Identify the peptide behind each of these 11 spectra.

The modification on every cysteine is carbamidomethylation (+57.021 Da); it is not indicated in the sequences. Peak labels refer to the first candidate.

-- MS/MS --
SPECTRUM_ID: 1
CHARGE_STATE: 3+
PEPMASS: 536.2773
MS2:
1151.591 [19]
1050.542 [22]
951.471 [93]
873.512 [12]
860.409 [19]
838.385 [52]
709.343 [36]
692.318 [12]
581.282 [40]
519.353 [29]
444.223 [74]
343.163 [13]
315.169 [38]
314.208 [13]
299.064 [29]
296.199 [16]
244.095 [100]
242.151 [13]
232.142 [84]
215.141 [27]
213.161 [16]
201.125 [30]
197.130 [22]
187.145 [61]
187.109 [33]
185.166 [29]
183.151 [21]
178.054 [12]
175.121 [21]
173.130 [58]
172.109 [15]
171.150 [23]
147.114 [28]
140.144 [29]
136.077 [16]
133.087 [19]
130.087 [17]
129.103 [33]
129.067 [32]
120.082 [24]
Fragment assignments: y1 +R (175.121), y2 +G (232.142), y4 +PD (444.223), y5 +H (581.282), y6 +Q (709.343), y7 +E (838.385), y8 +L (951.471), y9 +V (1050.542), y10 +T (1151.591), b2 +AG (129.067), b3 +D (244.095), b4 +V (343.163), y6-NH3 (692.318), a4 (315.169), int TV-CO (173.130), int VI-CO (185.166), int IT-CO (187.145), int IT-H2O (197.130), int TV (201.125), int VI (213.161), int IT (215.141), int VIT-H2O (296.199), int VIT (314.208)
Assignment: AGDVITVLEQHPDGR (confident)
Theoretical neutral mass: 1605.8111 Da
Error: -0.6 ppm
Taxon: Homo sapiens
Observed mass: 1605.810 Da

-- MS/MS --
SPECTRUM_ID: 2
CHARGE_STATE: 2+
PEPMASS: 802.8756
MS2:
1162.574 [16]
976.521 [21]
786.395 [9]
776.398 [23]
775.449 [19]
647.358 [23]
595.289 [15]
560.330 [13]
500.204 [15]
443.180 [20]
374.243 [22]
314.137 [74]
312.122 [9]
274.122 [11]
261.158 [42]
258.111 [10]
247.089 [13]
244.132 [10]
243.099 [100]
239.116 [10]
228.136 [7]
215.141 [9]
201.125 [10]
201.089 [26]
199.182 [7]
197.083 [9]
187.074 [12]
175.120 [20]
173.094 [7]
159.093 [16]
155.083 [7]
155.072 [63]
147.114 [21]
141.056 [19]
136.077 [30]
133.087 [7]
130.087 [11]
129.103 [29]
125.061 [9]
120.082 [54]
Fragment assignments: y1 +K (147.114), y2 +N (261.158), y3 +L (374.243), y4 +W (560.330), y5 +S (647.358), y6 +E (776.398), y8 +SL (976.521), y10 +GE (1162.574), b2 +(+42.01)-AE (243.099), b3 +A (314.137), b4 +E (443.180), b5 +G (500.204), y1-H2O (129.103), y1-NH3 (130.087), y2-NH3 (244.132), int EA-CO (173.094), int EG (187.074), int EA (201.089), int SL (201.125), int LN (228.136), int AEG (258.111), int SW (274.122), immonium W (159.093)
Assignment: (+42.01)-AEAEGESLESWLNK (confident)
Theoretical neutral mass: 1603.7366 Da
Error: +0.0 ppm
Taxon: Homo sapiens
Observed mass: 1603.737 Da

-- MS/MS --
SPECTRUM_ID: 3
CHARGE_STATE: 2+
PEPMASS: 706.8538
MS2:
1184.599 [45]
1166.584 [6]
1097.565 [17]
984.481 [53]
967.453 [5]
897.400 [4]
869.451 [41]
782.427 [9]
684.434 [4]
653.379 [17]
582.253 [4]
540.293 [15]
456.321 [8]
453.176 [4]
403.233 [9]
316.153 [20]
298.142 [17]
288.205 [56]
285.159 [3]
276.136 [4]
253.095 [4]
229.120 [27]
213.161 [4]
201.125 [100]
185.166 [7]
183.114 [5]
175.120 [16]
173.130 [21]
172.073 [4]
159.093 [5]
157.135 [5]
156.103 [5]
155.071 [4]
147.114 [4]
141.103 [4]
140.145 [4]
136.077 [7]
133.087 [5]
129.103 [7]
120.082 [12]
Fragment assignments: y1 +R (175.120), y2 +L (288.205), y3 +D (403.233), y4 +H (540.293), y5 +L (653.379), y6 +E (782.427), y7 +S (869.451), y8 +D (984.481), y9 +L (1097.565), y10 +S (1184.599), b2 +DI (229.120), b3 +S (316.153), y8-NH3 (967.453), y10-H2O (1166.584), b3-H2O (298.142), a2 (201.125), int HD (253.095)
Assignment: DISLDSELHDLR (confident)
Theoretical neutral mass: 1411.6943 Da
Error: -0.9 ppm
Taxon: Homo sapiens
Observed mass: 1411.693 Da

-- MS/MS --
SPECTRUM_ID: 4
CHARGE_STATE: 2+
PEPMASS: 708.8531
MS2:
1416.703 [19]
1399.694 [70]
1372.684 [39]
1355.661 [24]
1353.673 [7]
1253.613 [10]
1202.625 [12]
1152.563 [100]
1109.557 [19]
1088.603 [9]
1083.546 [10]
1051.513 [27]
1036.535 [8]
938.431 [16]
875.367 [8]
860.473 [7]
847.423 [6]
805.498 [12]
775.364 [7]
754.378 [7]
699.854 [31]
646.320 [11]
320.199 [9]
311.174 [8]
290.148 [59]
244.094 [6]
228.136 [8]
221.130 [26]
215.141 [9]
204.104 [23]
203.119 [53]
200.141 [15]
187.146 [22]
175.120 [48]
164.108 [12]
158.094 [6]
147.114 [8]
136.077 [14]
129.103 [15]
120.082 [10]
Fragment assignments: y1 +R (175.120), y2 +D (290.148), y5 +IQD (646.320), y1-NH3 (158.094), b10-H2O (1109.557), a2 (215.141), precursor-H2O²⁺ (699.854), precursor (1416.703)
Assignment: LEEEKAAIQDDR (fairly confident)
Theoretical neutral mass: 1415.6892 Da
Error: +1.7 ppm
Taxon: Homo sapiens
Observed mass: 1415.692 Da

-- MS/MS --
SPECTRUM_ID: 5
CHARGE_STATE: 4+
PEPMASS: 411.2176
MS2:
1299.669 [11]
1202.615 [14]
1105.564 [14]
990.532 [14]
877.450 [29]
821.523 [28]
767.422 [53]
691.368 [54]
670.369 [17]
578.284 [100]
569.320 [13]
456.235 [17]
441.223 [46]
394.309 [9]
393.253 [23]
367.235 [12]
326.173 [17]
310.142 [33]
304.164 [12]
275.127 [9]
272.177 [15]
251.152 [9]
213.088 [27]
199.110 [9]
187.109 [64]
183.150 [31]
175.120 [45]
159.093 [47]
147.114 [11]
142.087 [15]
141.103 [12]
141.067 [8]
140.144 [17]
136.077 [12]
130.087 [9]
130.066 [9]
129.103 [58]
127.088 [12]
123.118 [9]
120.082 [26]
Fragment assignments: y1 +R (175.120), y2 +E (304.164), y3 +H (441.223), y4 +H (578.284), y5 +I (691.368), y6 +W (877.450), y7 +L (990.532), y8 +D (1105.564), y9 +P (1202.615), y10 +P (1299.669), b3-NH3 (326.173), a2 (187.109), int PD (213.088), int IH (251.152), int HH (275.127), int PPD (310.142), immonium W (159.093)
Assignment: DVKPPDLWIHHER (confident)
Theoretical neutral mass: 1640.8423 Da
Error: -0.6 ppm
Taxon: Homo sapiens
Observed mass: 1640.841 Da

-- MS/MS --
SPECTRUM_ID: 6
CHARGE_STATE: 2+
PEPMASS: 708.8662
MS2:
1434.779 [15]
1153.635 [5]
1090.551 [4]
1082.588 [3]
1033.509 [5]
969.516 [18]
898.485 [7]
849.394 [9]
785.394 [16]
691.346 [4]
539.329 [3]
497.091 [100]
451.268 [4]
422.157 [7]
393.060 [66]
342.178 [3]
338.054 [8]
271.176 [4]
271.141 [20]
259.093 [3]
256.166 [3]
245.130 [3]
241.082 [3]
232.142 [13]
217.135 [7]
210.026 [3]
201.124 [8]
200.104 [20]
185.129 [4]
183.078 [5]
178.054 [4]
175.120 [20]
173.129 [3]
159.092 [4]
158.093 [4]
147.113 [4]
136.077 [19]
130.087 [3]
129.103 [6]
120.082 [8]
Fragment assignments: y1 +R (175.120), y2 +G (232.142), y8 (849.394), y10 +AI (1033.509), b2 +AQ (200.104), b3 +A (271.141), y1-NH3 (158.093), y8-CH4SO (785.394), y9-CH4SO (898.485), y10-CH4SO (969.516), y12-CH4SO (1153.635), b2-NH3 (183.078), int AIA (256.166)
Assignment: AQAIAIGQAM(+15.99)VDGR (fairly confident)
Theoretical neutral mass: 1415.7191 Da
Error: -0.9 ppm
Taxon: Homo sapiens
Observed mass: 1415.718 Da

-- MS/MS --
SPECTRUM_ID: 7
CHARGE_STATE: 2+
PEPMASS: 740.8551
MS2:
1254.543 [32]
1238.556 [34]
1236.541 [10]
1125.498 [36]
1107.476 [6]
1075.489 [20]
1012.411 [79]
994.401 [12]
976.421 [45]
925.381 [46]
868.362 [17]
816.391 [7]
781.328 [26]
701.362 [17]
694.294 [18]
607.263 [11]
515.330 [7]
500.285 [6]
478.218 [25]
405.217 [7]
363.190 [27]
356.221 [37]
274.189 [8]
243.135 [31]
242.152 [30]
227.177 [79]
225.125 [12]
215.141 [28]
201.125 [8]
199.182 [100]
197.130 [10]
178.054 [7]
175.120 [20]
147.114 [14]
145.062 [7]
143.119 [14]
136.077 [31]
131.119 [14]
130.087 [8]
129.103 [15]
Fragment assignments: y1 +K (147.114), y3 +SE (363.190), y4 +D (478.218), y5 +E (607.263), y6 +S (694.294), y7 +S (781.328), y8 +S (868.362), y9 +G (925.381), y10 +S (1012.411), y11 +L (1125.498), y12 +E (1254.543), b2 +IL (227.177), b3 +E (356.221), y1-H2O (129.103), y1-NH3 (130.087), y10-H2O (994.401), y12-H2O (1236.541), a2 (199.182), int SG (145.062), int LS (201.125), int LE-CO (215.141), int LE-H2O (225.125), int LE (243.135)
Assignment: ILELSGSSSEDSEK (confident)
Theoretical neutral mass: 1479.6940 Da
Error: +1.1 ppm
Taxon: Homo sapiens
Observed mass: 1479.696 Da

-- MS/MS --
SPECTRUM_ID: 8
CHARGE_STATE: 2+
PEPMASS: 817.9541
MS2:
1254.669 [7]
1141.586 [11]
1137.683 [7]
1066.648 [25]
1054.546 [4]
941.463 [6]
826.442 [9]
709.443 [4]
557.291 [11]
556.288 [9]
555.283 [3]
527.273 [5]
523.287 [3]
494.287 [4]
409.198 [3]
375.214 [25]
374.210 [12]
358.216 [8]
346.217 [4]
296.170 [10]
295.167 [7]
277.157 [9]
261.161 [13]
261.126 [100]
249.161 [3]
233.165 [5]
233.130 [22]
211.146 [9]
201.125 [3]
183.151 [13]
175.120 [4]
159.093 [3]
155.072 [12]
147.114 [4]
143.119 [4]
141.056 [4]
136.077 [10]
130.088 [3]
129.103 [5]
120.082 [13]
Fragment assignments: y1 +R (175.120), y4 +HQS (527.273), y6 +WL (826.442), y7 +D (941.463), y8 +L (1054.546), y9 +S (1141.586), y10 +L (1254.669), a2 (143.119), immonium W (159.093)
Assignment: GIPILSLDWLHQSR (fairly confident)
Theoretical neutral mass: 1633.8940 Da
Error: -0.2 ppm
Taxon: Homo sapiens
Observed mass: 1633.894 Da

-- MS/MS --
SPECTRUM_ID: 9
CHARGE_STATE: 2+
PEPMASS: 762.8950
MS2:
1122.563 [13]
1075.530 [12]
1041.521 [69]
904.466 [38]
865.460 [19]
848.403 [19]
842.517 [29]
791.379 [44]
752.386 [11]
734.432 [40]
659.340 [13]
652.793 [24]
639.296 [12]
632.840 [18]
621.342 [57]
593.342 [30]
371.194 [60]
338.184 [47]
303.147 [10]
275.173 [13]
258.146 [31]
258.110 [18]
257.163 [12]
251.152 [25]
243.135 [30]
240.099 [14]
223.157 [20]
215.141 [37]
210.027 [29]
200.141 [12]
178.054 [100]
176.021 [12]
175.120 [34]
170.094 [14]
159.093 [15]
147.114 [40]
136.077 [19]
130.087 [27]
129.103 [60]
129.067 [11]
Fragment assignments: y1 +K (147.114), y2 +Q (275.173), y6 (791.379), y7 +I (904.466), y8 +H (1041.521), b2 +LE (243.135), b3 +Q (371.194), b5 +LH (621.342), b6 +I (734.432), b7 +M (865.460), b9 +QE (1122.563), y1-H2O (129.103), y1-NH3 (130.087), y2-H2O (257.163), y2-NH3 (258.146), y10-H2O²⁺ (632.840), a2 (215.141), a5 (593.342), int LH-CO (223.157), int EQ-H2O (240.099), int LH (251.152), int EQ (258.110)
Assignment: LEQLHIMQEQQK (confident)
Theoretical neutral mass: 1523.7766 Da
Error: -0.8 ppm
Taxon: Homo sapiens
Observed mass: 1523.775 Da

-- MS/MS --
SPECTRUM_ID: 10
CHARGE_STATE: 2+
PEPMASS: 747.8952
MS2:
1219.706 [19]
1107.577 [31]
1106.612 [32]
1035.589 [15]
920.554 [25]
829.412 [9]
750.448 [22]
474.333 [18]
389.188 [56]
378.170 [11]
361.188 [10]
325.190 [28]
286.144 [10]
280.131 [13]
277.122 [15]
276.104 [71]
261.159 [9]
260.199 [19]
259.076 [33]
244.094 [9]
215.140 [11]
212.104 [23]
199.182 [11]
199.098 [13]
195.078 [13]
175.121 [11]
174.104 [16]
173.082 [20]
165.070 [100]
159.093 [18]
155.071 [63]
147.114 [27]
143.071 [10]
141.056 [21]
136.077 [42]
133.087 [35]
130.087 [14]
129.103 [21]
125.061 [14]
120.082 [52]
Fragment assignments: y1 +K (147.114), y2 +I (260.199), y4 +TL (474.333), y6 +FE (750.448), y8 +GI (920.554), y9 +D (1035.589), y10 +A (1106.612), y11 +L (1219.706), b2 +M(+15.99)Q (276.104), b3 +L (389.188), y1-H2O (129.103), y1-NH3 (130.087), b2-CH4SO (212.104), b2-NH3 (259.076), b3-CH4SO (325.190), int TL (215.140), int ADG (244.094), int FE (277.122), int DGI (286.144), int FET (378.170), immonium F (120.082)
Assignment: M(+15.99)QLADGIFETLIK (confident)
Theoretical neutral mass: 1493.7800 Da
Error: -2.8 ppm
Taxon: Homo sapiens
Observed mass: 1493.776 Da

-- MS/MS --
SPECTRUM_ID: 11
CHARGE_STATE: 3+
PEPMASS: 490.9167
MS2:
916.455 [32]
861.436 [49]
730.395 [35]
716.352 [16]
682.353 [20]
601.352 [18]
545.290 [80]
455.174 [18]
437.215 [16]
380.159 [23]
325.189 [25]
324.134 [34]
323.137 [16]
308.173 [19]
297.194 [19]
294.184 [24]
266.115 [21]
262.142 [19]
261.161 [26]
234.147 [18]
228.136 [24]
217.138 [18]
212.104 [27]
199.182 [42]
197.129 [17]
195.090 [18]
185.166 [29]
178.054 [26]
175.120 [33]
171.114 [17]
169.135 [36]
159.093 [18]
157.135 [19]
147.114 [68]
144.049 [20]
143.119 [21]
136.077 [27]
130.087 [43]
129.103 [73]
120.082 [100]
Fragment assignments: y1 +K (147.114), y2 +F (294.184), y5 +GHL (601.352), y6 +E (730.395), y7 +M (861.436), y1-H2O (129.103), y1-NH3 (130.087), b3-H2O (266.115), b4-H2O (323.137), b5-H2O (380.159), int GPG (212.104), int GGL (228.136), int GHL (308.173), int EGH (324.134), int PGGL (325.189), int EGHL (437.215), int MEGH (455.174), immonium F (120.082)
Assignment: EGPGGLVMEGHLFK (fairly confident)
Theoretical neutral mass: 1469.7337 Da
Error: -3.7 ppm
Taxon: Homo sapiens
Observed mass: 1469.728 Da

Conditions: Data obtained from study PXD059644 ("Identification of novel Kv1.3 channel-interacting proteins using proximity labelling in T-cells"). The sample material stems from Homo sapiens. Proteolytic enzyme: trypsin. The instrument in this experiment was Q Exactive. Multiply charged fragments may be listed at their singly charged m/z, since the data were charge-deconvoluted.